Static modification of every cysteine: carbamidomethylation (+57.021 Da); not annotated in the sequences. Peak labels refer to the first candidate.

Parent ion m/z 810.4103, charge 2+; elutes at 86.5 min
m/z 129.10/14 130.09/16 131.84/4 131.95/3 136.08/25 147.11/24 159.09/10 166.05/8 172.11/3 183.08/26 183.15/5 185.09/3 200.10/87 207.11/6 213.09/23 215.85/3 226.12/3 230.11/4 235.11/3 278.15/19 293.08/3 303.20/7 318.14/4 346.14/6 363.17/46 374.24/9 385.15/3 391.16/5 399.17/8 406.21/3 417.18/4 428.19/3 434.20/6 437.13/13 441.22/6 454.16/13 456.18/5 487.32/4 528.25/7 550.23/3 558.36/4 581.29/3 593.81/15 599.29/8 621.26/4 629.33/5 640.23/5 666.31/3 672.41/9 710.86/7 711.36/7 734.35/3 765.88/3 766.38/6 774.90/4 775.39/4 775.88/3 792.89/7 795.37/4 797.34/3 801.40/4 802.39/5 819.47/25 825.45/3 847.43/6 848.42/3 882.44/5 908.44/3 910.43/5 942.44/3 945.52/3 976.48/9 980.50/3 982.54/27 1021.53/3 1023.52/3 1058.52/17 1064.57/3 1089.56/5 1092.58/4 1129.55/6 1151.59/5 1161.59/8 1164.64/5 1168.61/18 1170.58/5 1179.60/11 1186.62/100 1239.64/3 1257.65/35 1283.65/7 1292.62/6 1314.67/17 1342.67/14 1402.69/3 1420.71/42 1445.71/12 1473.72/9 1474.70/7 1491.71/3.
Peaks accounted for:
| m/z | ion |
|---|---|
| 147.11 | y1 +K |
| 278.15 | y2 +M |
| 441.22 | y3 +Y |
| 528.25 | y4 +S |
| 599.29 | y5 +A |
| 825.45 | y7 +LI |
| 976.48 | y8 +E(+21.98) |
| 1089.56 | y9 +I |
| 1186.62 | y10 +P |
| 593.81 | y10(2+) |
| 1257.65 | y11 +A |
| 629.33 | y11(2+) |
| 1420.71 | y12 +Y |
| 710.86 | y12(2+) |
| 774.90 | y13(2+) +Q |
| 200.10 | b2 +AQ |
| 363.17 | b3 +Y |
| 434.20 | b4 +A |
| 795.37 | b7 +PIE(+21.98) |
| 908.44 | b8 +L |
| 1021.53 | b9 +I |
| 1092.58 | b10 +A |
| 1179.60 | b11 +S |
| 1342.67 | b12 +Y |
| 1473.72 | b13 +M |
| 129.10 | y1-H2O |
| 130.09 | y1-NH3 |
| 1168.61 | y10-H2O |
| 1239.64 | y11-H2O |
| 1402.69 | y12-H2O |
| 765.88 | y13-H2O(2+) |
| 766.38 | y13-NH3(2+) |
| 183.08 | b2-NH3 |
| 346.14 | b3-NH3 |
| 417.18 | b4-NH3 |
| 1161.59 | b11-H2O |
| 172.11 | a2 |
| 406.21 | a4 |
| 1064.57 | a10 |
| 1314.67 | a12 |
| 1445.71 | a13 |
| 207.11 | int. YA-CO |
| 235.11 | int. YA |
| 136.08 | immonium Y |
| 711.36 | y12(2+) M+1 |
| 775.39 | y13(2+) M+1 |
Suggested sequence: AQYAPIELIASYMK and a sodium ion in place of a proton (+21.982 Da), position not fixed by the fragments (prob. 90%)
Protein match: Putative immunoreactive 43 kDa antigen PG32 (PBR_2501, D8DZE1) | Location: 288-301 | Neutral mass: 1618.806 Da

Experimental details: This one is from Segatella baroniae B14. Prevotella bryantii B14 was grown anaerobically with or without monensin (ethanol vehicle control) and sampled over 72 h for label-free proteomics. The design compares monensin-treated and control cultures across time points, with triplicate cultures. Experimental condition: strain: B14; material: cells; medium: M2-B. Protease: trypsin. The spectra come from Q Exactive HF, and fragmentation was by HCD.